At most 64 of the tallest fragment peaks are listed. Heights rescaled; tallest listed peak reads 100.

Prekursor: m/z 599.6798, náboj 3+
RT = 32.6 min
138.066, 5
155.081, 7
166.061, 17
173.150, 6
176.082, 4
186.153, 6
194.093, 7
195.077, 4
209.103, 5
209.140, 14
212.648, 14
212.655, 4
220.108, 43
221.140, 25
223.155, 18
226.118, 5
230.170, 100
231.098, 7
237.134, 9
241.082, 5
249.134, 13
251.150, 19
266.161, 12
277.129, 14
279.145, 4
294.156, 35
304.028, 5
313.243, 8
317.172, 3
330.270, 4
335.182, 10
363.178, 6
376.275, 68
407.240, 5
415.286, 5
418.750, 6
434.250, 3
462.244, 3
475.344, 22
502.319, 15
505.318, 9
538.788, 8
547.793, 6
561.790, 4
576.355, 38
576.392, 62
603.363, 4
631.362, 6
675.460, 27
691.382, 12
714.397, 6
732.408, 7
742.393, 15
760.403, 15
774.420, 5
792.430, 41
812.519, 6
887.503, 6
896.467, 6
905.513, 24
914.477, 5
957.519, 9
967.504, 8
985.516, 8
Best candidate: EESGK(+229.16)PGAHVTVK(+229.16), probability 0.99
Mods: a TMT 6/10/11-plex tag on K5 and a TMT 6/10/11-plex tag on K13 | Calculated mass: 1796.0198 Da | Mass error: -1.2 ppm | Explained intensity: 46% | Bonds covered: 7 of 12 | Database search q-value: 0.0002 | Neutral mass: 1796.018 Da | Residues whose order the peaks leave open: E1-K5, P6-G7
Labelled peaks:
138.066, 5 n/a
155.081, 7 n/a
166.061, 17 n/a
173.150, 6 n/a
176.082, 4 n/a
186.153, 6 n/a
194.093, 7 n/a
195.077, 4 n/a
209.103, 5 n/a
209.140, 14 n/a
212.648, 14 n/a
212.655, 4 n/a
220.108, 43 n/a
221.140, 25 n/a
223.155, 18 n/a
226.118, 5 int. PGA
230.170, 100 intact tag
231.098, 7 a2
237.134, 9 n/a
241.082, 5 b2-18
249.134, 13 n/a
251.150, 19 n/a
266.161, 12 n/a
277.129, 14 n/a
279.145, 4 n/a
294.156, 35 n/a
304.028, 5 n/a
313.243, 8 n/a
317.172, 3 n/a
330.270, 4 n/a
335.182, 10 n/a
363.178, 6 int. PGAH
376.275, 68 y1
407.240, 5 n/a
415.286, 5 n/a
418.750, 6 n/a
434.250, 3 n/a
462.244, 3 int. PGAHV
475.344, 22 y2
502.319, 15 int. SGK(+229.16)
505.318, 9 n/a
538.788, 8 n/a
547.793, 6 n/a
561.790, 4 b9^2+
576.355, 38 n/a
576.392, 62 y3
603.363, 4 n/a
631.362, 6 int. ESGK(+229.16)
675.460, 27 y4
691.382, 12 n/a
714.397, 6 n/a
732.408, 7 a5
742.393, 15 b5-18
760.403, 15 b5
774.420, 5 n/a
792.430, 41 n/a
812.519, 6 y5
887.503, 6 n/a
896.467, 6 b7-18
905.513, 24 n/a
914.477, 5 b7
957.519, 9 a8
967.504, 8 b8-18
985.516, 8 b8

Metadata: The sample originates from Mus musculus. Sample conditions: material: liver. Digestion was done with trypsin. The instrument used was Q Exactive HF.